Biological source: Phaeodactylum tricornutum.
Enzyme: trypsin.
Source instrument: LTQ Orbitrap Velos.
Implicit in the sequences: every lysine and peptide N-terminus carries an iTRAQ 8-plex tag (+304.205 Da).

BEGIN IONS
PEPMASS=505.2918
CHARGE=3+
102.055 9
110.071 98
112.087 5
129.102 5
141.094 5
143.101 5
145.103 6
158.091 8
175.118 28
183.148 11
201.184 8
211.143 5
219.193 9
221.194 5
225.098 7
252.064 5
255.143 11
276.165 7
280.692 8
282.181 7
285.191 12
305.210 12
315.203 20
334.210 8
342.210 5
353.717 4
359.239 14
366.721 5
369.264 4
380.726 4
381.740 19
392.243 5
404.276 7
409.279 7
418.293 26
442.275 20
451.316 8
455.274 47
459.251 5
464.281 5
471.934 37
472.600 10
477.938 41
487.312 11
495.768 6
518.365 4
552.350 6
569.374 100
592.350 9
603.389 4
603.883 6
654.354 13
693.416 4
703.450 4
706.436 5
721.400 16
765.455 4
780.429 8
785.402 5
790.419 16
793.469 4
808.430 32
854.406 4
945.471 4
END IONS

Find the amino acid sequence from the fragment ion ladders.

The uncharged mass of the precursor at m/z 505.2918 (3+) is 1512.854 Da.

y series, C-terminal end first, starting from the mass of water plus a proton (19.018):
y1 175.118: +156.100 = R
y3 359.239: +184.121 = possibly A + L/I (order not shown)
y5 569.374: +210.135 = possibly L/I + P (order not shown)
y6 706.436: +137.062 = H
y7 793.469: +87.033 = S
From the last y ion to the intact peptide (MH+): 720.39 = a gap of unknown composition

From the N-terminus, the b series, with one proton (1.007) as its origin:
b1 418.293: +417.286 = L/I with the terminal +304.21
b3 592.350: +174.057 = possibly A + C, or S + S (order not shown)
b4 721.400: +129.050 = E
b5 808.430: +87.030 = S

Putting the steps together: L[174.057 Da]ESH[210.135 Da][184.121 Da]R. This is not a full sequence. L is written for L/I.

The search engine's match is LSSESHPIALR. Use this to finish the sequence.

- SS: calculated 174.064, observed 174.057
- PI: calculated 210.137, observed 210.135
- AL: calculated 184.121, observed 184.121
The peptide's calculated mass is 1512.857 Da.

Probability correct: 99%
Fragment assignments: 569.374 [y5]; 110.071 [Imm-H]; 808.430 [b5]; 175.118 [y1]; 418.293 [b1]; 790.419 [b5-H2O]; 721.400 [b4]; 359.239 [y3]; 305.210 [cleaved tag]; 285.191 [y5++]; 487.312 [b2-H2O]; 183.148 [int PI-CO]; 592.350 [b3]; 102.055 [Imm-E]; 158.091 [y1-NH3]; 225.098 [int SH]; 282.181 [int PIA]; 552.350 [y5-NH3]; 112.087 [Imm-R-NH3]; 342.210 [y3-NH3]; 211.143 [int PI]; 706.436 [y6]; 793.469 [y7]; 353.717 [y6++]